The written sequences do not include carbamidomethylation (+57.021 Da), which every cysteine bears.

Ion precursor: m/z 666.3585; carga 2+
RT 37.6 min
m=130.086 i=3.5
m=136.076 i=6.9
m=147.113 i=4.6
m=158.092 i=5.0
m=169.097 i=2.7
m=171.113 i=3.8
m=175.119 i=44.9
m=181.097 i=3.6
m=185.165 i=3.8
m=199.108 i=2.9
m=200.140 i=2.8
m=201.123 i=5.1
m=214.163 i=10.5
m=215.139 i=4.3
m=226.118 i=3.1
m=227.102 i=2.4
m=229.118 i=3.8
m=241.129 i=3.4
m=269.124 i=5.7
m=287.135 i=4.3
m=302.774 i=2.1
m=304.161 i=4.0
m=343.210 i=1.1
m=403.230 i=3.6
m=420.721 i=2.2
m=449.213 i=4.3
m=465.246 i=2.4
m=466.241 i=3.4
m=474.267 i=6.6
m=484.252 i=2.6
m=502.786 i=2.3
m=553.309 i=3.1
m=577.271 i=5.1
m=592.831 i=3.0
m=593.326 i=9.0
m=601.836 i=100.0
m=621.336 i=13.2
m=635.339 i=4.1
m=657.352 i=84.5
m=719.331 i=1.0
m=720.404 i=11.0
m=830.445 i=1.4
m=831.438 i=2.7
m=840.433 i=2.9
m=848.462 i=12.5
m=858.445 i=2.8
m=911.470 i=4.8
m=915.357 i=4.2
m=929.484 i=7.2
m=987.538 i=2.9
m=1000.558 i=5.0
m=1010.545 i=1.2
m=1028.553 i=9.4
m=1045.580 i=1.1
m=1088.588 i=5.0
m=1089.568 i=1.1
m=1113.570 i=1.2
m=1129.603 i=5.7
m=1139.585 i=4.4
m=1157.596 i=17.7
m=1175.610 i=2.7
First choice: EPTRQVFAVQ(+0.98)R, almost certain
Elemental formula: C58H94N18O18; Theoretical neutral mass: 1330.6993 Da; Matched intensity: 83%; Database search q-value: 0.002; Order taken from the database: none
Peak identities: y1-NH3 at 158.092; int(AV) at 171.113; y1 at 175.119; a2 at 199.108; int(VQ(+0.98)-CO) at 201.123; b2 at 227.102; int(VQ(+0.98)) at 229.118; y2-NH3 at 287.135; y2 at 304.161; y3 at 403.230; b7-H2O^2 at 420.721; b8^2 at 465.246; b4-H2O at 466.241; y4 at 474.267; b4 at 484.252; y8^2 at 502.786; y9^2 at 553.309; y10-H2O^2 at 592.831; y10-NH3^2 at 593.326; y10^2 at 601.836; y5 at 621.336; prec-H2O^2 at 657.352; y6 at 720.404; y7-NH3 at 831.438; b7-H2O at 840.433; y7 at 848.462; b7 at 858.445; b8-H2O at 911.470; b8 at 929.484; y8-NH3 at 987.538; a9 at 1000.558; b9-H2O at 1010.545; b9 at 1028.553; y9-NH3 at 1088.588; a10 at 1129.603; b10-H2O at 1139.585; b10 at 1157.596

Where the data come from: Recorded for this sample: organism: Homo sapiens (ancient); material: dental calculus; extract: demineralized, SP3 protein extraction. Proteolysis was carried out with trypsin. MS instrument: Q Exactive.